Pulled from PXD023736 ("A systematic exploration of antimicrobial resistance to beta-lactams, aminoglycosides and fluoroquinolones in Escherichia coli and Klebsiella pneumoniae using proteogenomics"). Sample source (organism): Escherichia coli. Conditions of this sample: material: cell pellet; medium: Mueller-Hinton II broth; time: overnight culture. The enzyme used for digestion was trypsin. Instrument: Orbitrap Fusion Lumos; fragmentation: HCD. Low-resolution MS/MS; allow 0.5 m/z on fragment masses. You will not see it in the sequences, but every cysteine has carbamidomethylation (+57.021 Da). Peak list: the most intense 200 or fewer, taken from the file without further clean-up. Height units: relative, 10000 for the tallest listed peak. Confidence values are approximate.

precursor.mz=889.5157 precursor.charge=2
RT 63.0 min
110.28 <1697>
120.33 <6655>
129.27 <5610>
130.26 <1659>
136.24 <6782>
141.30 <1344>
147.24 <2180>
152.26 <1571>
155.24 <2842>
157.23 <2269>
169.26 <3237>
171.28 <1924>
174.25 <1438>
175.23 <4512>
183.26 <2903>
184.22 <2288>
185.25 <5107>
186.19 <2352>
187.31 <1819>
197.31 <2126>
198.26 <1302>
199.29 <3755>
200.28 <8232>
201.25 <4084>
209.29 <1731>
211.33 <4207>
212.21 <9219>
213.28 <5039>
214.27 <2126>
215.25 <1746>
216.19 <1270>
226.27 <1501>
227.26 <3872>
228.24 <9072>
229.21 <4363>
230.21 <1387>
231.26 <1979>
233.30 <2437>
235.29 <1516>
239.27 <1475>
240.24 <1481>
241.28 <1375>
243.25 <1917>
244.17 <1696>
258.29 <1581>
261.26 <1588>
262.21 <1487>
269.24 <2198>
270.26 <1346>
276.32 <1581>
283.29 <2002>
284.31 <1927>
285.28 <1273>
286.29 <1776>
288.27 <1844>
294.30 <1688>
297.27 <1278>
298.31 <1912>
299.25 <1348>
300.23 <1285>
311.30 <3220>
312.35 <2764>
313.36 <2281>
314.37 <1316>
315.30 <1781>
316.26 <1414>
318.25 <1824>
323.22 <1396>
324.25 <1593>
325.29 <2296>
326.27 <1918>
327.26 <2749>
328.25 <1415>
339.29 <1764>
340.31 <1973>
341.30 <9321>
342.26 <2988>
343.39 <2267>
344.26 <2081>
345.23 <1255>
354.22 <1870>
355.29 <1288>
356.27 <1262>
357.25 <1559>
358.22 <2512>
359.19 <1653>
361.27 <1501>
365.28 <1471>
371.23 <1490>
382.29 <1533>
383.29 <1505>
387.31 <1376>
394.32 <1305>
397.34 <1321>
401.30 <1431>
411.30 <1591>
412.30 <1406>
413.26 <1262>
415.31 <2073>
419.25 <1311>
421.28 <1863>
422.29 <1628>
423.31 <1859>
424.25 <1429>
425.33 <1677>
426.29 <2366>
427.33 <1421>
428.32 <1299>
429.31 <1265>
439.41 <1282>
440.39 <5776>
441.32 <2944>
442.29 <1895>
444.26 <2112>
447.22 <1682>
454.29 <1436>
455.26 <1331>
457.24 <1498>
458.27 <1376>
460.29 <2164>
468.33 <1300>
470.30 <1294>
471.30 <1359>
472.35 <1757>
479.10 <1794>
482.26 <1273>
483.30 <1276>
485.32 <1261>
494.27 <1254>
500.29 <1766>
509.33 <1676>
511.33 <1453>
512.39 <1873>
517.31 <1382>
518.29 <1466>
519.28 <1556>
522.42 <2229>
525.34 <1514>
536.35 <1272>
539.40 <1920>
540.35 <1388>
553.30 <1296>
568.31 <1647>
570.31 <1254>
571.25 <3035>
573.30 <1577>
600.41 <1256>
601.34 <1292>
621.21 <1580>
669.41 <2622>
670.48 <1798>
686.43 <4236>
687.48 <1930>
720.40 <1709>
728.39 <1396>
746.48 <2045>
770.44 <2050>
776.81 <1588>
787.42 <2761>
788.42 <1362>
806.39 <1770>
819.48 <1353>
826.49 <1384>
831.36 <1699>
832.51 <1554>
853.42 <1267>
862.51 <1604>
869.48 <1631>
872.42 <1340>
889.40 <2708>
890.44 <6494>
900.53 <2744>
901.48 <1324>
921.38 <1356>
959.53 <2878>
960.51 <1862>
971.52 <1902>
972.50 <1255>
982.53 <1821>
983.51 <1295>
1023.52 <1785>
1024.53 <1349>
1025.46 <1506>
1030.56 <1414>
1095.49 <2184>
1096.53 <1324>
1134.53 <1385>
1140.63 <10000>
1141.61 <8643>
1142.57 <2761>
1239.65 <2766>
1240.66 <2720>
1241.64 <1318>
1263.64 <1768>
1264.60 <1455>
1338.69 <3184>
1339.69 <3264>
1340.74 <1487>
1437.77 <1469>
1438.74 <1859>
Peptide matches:
- NILVVVPSHVFGEVLR [98%]
Formula: C83H136N22O21
Calculated monoisotopic mass: 1777.0250 Da
Precursor mass error: -4.6 ppm
Matched intensity: 20%
Bonds covered: 10 of 15
Protein match: Glycerol-3-phosphate dehydrogenase [NAD(P)+] (gpsA, P0A6S9)
Protein's organism: Escherichia coli
Order not shown by the fragments: N1-I2, P7-H9, F11-E13
Fragment assignments:
imm F	120.33
y1-H2O+	157.23
y1+	175.23
a2+	200.28
b2+	228.24
y2+	288.27
b3-NH3+	324.25
b3+	341.30
y3+	387.31
b4-NH3+	423.31
b4+	440.39
b5-NH3+	522.42
b5+	539.40
y10++	571.25
y6+	720.40
y7+	819.48
y10+	1140.63
y10+ M+1	1141.61
y12+	1338.69
y12+ M+1	1339.69